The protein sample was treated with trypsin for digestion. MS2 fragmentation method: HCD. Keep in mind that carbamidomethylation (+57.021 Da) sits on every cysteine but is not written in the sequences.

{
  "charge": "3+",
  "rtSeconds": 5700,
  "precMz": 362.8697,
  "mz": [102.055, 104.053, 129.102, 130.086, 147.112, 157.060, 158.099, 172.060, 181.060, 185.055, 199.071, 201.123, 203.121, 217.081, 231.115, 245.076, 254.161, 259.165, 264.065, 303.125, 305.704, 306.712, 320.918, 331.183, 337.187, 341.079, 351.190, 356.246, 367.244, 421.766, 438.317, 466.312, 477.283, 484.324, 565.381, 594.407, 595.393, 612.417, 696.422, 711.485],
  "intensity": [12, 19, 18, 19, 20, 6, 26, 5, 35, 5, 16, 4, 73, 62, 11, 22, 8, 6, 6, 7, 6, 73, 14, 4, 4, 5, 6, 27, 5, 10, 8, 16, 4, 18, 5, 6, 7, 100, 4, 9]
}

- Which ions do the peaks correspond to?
  147.112  y1 +K
612.417  y5
306.712  y5(2+)
711.485  y6 +V
356.246  y6(2+)
421.766  y7(2+) +M
245.076  b2 +DE
129.102  y1-H2O
130.086  y1-NH3
595.393  y5-NH3
477.283  y8-H2O(2+)
217.081  a2
203.121  internal MV-CO
231.115  internal MV
254.161  internal PR
367.244  internal PRL
466.312  internal VPRL
102.055  imm(E)
104.053  imm(M)

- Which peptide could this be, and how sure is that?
  DEMVPRLVK, probability 99%

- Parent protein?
  Protein RCC2 (RCC2, Q9P258), residues 369 to 377.

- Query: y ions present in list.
  y1, y5, y6 and y7.